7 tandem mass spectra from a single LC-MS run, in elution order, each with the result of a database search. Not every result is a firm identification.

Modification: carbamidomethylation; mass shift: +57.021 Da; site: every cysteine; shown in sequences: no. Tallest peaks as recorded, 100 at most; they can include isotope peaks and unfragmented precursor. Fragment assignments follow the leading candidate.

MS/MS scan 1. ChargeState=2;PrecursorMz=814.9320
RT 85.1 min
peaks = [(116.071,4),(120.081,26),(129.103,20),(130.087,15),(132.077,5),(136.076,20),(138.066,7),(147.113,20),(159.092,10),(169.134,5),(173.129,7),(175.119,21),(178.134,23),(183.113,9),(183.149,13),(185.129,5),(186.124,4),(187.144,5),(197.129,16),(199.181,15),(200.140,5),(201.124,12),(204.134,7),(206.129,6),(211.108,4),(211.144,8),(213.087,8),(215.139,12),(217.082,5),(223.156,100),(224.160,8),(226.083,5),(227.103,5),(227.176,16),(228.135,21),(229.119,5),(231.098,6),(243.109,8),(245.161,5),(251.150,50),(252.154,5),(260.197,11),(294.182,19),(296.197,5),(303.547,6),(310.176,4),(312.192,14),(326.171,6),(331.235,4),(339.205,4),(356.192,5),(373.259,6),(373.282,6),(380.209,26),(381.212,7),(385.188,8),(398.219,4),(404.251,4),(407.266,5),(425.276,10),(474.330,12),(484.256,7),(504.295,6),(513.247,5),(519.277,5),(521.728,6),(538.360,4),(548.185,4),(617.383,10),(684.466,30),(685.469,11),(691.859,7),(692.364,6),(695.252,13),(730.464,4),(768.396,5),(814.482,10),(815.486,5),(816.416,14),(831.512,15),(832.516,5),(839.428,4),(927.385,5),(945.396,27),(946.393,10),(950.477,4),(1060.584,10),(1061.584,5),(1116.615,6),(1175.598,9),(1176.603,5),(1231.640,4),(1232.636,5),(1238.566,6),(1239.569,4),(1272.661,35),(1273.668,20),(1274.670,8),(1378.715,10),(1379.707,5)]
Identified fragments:
y(1) +K 147.113
y(2) +I 260.197
y(3) +L 373.282
y(4) +T 474.330
y(6) +PI 684.466
y(10) 1116.615
y(11) +N(+0.98) 1231.640
y(12) +F 1378.715
b(2) +HI 251.150
b(3) +F 398.219
b(4) +N(+0.98) 513.247
b(8) 945.396
b(9) 2+ +P 521.728
y(1)-H2O 129.103
y(1)-NH3 130.087
b(3)-H2O 380.209
b(8)-H2O 927.385
b(11)-H2O 1238.566
a(2) 223.156
int. PIT-H2O 294.182
int. PIT 312.192
int. DPI 326.171
int. PITL 425.276
int. PITLI 538.360
F immonium 120.081
a(2) 13C 224.160
b(2) 13C 252.154
b(3)-H2O 13C 381.212
y(6) 13C 685.469
b(8) 13C 946.393
y(11) 13C 1232.636
b(11)-H2O 13C 1239.569
y(12) 13C 1379.707
Candidates, best first:
1) HIFN(+0.98)SETDPITLIK, probability 99%

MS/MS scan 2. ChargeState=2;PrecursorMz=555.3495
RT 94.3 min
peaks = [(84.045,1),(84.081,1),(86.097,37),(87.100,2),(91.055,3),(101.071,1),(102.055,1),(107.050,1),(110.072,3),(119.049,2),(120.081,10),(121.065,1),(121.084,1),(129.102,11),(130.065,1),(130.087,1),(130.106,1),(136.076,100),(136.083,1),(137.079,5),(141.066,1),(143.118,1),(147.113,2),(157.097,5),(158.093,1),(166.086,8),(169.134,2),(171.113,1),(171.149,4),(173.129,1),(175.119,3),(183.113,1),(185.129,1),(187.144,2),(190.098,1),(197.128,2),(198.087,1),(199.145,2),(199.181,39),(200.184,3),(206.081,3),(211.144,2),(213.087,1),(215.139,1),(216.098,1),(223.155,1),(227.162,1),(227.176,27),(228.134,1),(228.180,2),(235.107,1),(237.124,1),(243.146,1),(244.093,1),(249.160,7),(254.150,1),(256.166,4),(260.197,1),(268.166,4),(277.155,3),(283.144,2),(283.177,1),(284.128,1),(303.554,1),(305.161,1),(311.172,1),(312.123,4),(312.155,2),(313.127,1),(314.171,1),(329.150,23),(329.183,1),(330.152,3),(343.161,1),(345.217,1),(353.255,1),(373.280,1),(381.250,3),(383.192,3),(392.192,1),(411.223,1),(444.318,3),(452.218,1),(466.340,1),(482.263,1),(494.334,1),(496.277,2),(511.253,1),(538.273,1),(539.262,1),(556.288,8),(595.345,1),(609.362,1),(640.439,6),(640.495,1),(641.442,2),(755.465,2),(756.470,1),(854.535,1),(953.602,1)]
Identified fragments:
y(1) +K 147.113
y(2) +L 260.197
y(3) +L 373.280
y(4) +A 444.318
y(6) +PV 640.439
y(7) +D 755.465
y(8) +V 854.535
y(9) +V 953.602
b(2) +GV 157.097
b(3) +V 256.166
y(1)-NH3 130.087
a(2) 129.102
int. PVA 268.166
int. VDP 312.155
int. VVD 314.171
int. PVAL 381.250
int. DPVA 383.192
int. VVDP 411.223
int. PVALL 494.334
K-NH3 immonium 84.081
L/I immonium 86.097
L/I immonium 13C 87.100
a(2) 13C 130.106
y(6) 13C 641.442
y(7) 13C 756.470
Candidates, best first:
1) GVVVDPVALLK, probability 90%

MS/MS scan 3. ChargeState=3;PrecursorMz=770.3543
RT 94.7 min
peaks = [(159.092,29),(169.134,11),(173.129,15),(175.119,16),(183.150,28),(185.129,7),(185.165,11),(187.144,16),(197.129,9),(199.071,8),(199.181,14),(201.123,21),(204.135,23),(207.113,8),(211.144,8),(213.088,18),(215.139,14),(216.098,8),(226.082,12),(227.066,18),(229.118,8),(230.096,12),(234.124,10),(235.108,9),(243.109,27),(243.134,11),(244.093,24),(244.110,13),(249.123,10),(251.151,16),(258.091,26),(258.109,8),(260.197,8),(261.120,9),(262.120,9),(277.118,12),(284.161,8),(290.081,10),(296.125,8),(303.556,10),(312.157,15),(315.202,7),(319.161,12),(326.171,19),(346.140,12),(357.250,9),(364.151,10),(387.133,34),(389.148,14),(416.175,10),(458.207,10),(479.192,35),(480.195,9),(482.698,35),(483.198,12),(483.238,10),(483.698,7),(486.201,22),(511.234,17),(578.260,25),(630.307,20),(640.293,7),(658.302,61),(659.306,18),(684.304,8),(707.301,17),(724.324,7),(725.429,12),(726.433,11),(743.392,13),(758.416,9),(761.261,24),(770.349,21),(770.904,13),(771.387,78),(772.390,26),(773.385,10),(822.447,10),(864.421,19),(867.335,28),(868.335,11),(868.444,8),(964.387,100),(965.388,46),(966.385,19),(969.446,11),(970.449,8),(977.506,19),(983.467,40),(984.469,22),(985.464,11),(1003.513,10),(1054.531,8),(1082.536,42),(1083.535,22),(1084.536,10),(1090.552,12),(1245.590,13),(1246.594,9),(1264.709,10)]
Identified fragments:
y(2) +GK 204.135
y(3) +D 319.161
y(4) +C 479.192
y(5) +V 578.260
y(6) +E 707.301
y(7) +C 867.335
y(8) +P 964.387
y(8) 2+ 482.698
b(2) +IE 243.134
b(4) +MH 511.234
b(5) +F 658.302
b(7) +LP 868.444
b(8) +D 983.467
b(9) +V 1082.536
b(10) +Y 1245.590
b(5)-H2O 640.293
a(2) 215.139
a(4) 483.238
a(5) 630.307
int. PDV 312.157
int. LPD 326.171
int. PCE 387.133
int. CEV 389.148
int. MHF 416.175
int. VPCE 486.201
int. PCEVCD 761.261
y(4) 13C 480.195
y(8) 2+ 13C 483.198
y(8) 2+ 13C2 483.698
b(5) 13C 659.306
y(7) 13C 868.335
y(8) 13C 965.388
y(8) 13C2 966.385
b(8) 13C 984.469
b(8) 13C2 985.464
b(9) 13C 1083.535
b(9) 13C2 1084.536
b(10) 13C 1246.594
Candidates, best first:
1) IEMHFLPDVYVPCEVCDGK as its M+1 isotope, probability 99%

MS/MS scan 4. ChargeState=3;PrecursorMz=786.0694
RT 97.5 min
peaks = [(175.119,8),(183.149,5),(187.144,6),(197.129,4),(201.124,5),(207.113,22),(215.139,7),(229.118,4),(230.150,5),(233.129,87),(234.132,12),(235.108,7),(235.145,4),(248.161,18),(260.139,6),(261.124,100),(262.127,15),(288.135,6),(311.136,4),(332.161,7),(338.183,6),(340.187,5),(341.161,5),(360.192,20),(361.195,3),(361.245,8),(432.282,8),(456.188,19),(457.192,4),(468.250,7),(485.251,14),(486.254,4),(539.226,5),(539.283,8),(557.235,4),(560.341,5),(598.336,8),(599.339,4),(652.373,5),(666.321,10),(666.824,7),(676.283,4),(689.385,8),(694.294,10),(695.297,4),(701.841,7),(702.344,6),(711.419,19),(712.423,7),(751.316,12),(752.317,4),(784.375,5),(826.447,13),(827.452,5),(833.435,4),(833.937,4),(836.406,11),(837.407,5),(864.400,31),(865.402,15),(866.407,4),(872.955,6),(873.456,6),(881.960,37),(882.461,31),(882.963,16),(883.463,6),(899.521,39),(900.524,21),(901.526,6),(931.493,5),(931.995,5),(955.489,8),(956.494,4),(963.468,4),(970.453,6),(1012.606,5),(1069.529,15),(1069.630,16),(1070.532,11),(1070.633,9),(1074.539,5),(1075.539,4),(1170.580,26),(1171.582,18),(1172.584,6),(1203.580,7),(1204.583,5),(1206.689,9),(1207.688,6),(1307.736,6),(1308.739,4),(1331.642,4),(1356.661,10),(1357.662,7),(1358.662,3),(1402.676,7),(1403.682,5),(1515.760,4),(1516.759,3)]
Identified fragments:
y(2) +TK 248.161
y(3) +L 361.245
y(4) +A 432.282
y(5) +Q 560.341
y(6) +E 689.385
y(8) +PI 899.521
y(9) +L 1012.606
y(10) +G 1069.630
y(11) +H 1206.689
y(12) +T 1307.736
y(15) 2+ +GWD 833.435
y(16) 2+ +P 881.960
y(17) 2+ +V 931.493
b(2) +YA 235.108
b(3) +P 332.161
y(2)-H2O 230.150
y(16)-H2O 2+ 872.955
a(2) 207.113
int. PIE 340.187
int. PGW 341.161
int. PYV 360.192
int. PGWD 456.188
int. PIEQA 539.283
int. PGWDT 557.235
int. PGWDTH 694.294
int. PYV 13C 361.195
int. PGWD 13C 457.192
int. PGWDTH 13C 695.297
y(15) 2+ 13C 833.937
y(16)-H2O 2+ 13C 873.456
y(16) 2+ 13C 882.461
y(16) 2+ 13C2 882.963
y(16) 2+ 13C3 883.463
y(8) 13C 900.524
y(8) 13C2 901.526
y(17) 2+ 13C 931.995
y(10) 13C 1070.633
y(11) 13C 1207.688
y(12) 13C 1308.739
Candidates, best first:
1) YAPYVPGWDTHGLPIEQALTK, probability 99%

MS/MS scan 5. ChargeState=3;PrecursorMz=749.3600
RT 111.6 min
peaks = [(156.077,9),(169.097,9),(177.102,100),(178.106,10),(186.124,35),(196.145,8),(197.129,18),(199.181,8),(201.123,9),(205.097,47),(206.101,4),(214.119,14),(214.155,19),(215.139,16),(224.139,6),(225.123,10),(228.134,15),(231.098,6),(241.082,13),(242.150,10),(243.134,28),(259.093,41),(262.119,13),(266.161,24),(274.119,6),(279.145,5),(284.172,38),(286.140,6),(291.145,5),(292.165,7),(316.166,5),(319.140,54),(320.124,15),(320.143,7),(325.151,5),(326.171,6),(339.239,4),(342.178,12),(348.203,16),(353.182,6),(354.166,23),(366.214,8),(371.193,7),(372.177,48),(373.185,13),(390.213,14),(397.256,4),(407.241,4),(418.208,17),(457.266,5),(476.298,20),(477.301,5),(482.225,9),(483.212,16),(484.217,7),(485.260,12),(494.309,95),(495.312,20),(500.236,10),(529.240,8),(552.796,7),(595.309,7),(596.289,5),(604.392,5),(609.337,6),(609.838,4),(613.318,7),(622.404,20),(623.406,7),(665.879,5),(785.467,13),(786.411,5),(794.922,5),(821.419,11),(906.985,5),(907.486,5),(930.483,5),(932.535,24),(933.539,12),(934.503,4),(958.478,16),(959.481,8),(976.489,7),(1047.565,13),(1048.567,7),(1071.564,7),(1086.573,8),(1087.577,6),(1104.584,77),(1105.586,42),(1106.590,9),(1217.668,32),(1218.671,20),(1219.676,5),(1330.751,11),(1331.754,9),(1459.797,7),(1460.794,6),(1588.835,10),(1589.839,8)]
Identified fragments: -
Candidates, best first: not identified

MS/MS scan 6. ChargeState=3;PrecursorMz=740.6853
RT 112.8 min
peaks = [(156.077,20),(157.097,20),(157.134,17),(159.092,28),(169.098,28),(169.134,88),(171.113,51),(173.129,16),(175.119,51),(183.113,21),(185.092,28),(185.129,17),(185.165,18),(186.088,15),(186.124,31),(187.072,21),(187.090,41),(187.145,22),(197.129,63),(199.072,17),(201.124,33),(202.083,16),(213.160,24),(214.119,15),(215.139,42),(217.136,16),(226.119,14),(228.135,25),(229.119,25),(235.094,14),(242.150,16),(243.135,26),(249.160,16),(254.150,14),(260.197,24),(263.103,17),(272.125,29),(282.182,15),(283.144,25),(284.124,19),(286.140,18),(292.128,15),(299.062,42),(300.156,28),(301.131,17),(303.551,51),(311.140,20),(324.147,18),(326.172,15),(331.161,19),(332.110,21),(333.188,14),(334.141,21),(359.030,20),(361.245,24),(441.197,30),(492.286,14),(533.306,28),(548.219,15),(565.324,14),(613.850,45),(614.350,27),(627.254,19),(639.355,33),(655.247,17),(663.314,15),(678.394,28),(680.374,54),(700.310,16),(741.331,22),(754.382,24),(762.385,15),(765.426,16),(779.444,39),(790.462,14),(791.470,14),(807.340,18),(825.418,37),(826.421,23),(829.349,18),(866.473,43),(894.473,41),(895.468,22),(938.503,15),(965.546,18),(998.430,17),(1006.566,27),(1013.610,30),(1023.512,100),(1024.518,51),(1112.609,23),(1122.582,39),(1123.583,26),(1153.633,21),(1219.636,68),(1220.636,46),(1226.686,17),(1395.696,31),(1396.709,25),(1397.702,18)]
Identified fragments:
y(2) +IK 260.197
y(3) +T 361.245
y(4) +M 492.286
y(5) +F 639.355
y(6) +D 754.382
y(7) +A 825.418
y(8) +L 938.503
y(12) 1395.696
b(2) +GL 171.113
b(3)-H2O 254.150
b(7)-H2O 807.340
W immonium 159.092
y(7) 13C 826.421
y(12) 13C 1396.709
y(12) 13C2 1397.702
Candidates, best first:
1) GLTDDWHPTQMLADFMTIK, probability 90%

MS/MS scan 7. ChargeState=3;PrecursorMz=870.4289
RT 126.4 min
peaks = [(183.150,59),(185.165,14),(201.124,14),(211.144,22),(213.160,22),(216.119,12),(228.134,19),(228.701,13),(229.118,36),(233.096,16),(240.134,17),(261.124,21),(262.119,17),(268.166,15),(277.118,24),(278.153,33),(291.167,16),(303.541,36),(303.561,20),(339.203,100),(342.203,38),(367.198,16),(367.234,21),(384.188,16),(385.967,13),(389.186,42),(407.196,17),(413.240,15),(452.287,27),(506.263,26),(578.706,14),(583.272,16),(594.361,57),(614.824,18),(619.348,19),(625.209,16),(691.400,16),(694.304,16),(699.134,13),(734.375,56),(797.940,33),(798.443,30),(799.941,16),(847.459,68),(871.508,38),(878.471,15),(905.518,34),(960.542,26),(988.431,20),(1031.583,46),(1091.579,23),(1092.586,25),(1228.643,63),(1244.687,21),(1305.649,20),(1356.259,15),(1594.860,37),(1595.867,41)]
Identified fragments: -
Candidates, best first: none found

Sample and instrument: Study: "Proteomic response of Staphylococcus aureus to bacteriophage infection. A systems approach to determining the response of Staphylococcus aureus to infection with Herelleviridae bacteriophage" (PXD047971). The sample material stems from Staphylococcus aureus. Experimental condition: strain: SA191REV (sequence type 239); material: cells; medium: LB. The protein sample was treated with trypsin for digestion. Instrument used: Q Exactive HF.